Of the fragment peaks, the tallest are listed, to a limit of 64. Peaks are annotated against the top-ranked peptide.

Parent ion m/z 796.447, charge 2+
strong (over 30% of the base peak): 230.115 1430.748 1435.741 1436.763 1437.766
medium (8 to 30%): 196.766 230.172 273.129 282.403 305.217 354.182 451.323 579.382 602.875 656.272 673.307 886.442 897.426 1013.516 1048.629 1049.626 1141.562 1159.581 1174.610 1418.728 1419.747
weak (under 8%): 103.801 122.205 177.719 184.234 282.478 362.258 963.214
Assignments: 273.129 [b2] | 305.217 [whole tag] | 451.323 [y1] | 579.382 [y2] | 602.875 [y7 2+] | 656.272 [b5-NH3] | 673.307 [b5] | 897.426 [b7-NH3] | 1013.516 [b8] | 1048.629 [y6]
Putative peptide: (+42.01)-MVDREQLVQK(+304.21)
Match probability: 99%
Other possibilities: nothing close
Modified residues: acetylation on the N-terminus and a TMTpro tag on K10
Molecular formula: C62[13C]7H119N17[15N]2O21S
Monoisotopic mass: 1590.8724 Da
Matched intensity: 18%
Cleavages seen: 6 of 9
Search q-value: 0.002
Observed mass: 1590.879 Da
Order taken from the database: M1-V2, Q6-V8

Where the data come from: Organism: Mus musculus. Recorded for this sample: material: medial prefrontal cortex. Proteins were subjected to digestion with trypsin. The spectra were recorded on Orbitrap Fusion Lumos.